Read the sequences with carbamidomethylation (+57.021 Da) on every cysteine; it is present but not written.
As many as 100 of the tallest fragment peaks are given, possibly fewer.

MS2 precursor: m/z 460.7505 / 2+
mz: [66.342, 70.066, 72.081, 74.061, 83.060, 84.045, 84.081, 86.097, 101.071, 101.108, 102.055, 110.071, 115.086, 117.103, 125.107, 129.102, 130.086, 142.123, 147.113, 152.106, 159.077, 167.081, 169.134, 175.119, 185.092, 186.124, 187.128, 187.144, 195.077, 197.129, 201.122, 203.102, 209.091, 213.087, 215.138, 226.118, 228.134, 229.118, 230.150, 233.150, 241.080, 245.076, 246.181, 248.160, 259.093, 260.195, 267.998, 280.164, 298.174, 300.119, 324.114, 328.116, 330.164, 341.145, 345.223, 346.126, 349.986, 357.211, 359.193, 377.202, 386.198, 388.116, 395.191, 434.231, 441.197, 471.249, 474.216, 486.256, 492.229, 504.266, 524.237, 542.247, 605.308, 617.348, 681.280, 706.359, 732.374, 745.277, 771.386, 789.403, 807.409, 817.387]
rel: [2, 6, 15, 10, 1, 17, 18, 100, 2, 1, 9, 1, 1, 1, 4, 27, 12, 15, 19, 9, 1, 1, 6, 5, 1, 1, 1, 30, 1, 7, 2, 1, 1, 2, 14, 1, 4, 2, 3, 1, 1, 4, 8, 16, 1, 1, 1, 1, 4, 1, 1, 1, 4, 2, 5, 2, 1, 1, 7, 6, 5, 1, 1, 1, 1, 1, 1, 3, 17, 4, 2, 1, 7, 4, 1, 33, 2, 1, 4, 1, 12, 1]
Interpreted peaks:
86.097  L/I immonium
706.359  y6
187.144  a2
129.102  y1-H2O
147.113  y1
84.081  K-NH3 immonium
84.045  E-H2O immonium
492.229  y4
248.160  y2
215.138  b2
130.086  y1-NH3
807.409  y7
74.061  T immonium
102.055  E immonium
359.193  y3-H2O
605.308  y5
197.129  b2-H2O
377.202  y3
330.164  int. TID
298.174  b3-H2O
245.076  int. DE
230.150  y2-H2O
201.122  int. ID-CO
346.126  int. DET
229.118  int. ID
789.403  y7-H2O
185.092  int. TT-H2O
101.108  K immonium
203.102  int. TT
474.216  y4-H2O
Assignment: LTTIDETK - very high, 99%
PTMs: none | Precursor error: +0.2 ppm | Share of listed intensity explained: 73% | Bond coverage: 7 of 7 | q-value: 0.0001 | Protein: Calcium-dependent protein kinase 4 (CDPK4, P62345) | Location: 372-379 | Organism: Plasmodium berghei | Precursor neutral mass: 919.486 Da

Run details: Enzyme used for proteolysis: trypsin. The measurements were made on Q Exactive Plus.